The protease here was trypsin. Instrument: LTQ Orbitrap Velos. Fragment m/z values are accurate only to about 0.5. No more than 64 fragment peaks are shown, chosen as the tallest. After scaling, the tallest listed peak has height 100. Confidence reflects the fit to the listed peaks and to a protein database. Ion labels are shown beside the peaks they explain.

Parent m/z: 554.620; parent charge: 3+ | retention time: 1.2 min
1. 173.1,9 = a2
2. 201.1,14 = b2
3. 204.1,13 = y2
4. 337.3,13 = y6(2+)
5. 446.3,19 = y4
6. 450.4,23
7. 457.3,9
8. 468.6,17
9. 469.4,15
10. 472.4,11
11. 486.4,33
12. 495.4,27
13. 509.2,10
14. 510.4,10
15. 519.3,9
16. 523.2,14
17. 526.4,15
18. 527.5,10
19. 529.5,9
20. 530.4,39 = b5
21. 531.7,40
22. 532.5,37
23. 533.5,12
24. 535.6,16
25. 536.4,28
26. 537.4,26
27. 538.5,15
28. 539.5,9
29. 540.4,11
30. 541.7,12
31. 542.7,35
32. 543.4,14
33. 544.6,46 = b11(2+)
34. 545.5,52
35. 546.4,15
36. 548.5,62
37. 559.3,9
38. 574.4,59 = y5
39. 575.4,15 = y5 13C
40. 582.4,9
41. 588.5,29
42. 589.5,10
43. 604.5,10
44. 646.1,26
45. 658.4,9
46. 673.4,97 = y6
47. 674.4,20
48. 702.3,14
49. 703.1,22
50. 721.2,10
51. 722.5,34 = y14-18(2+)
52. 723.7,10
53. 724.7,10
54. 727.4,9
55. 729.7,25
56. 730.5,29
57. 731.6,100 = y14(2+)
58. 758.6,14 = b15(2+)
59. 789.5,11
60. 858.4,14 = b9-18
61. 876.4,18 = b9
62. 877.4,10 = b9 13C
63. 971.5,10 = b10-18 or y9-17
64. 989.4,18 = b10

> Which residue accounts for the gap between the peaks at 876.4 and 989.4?
Peak-to-peak difference 113.0; matches leucine or isoleucine (L/I), residue mass 113.1.

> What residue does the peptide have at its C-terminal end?
Lysine [K].

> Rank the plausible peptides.
SISEISGDSLVQELGK
Reliability: 99%

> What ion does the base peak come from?
Peak m/z 731.6 -> y14(2+): the last 14 residues (SEISGDSLVQELGK), charge 2+.

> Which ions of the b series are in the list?
b2, b5, b9, b10, b11 and b15.

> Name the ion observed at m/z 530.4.
That peak, m/z 530.4, is b5: the first 5 residues (SISEI), charge 1+.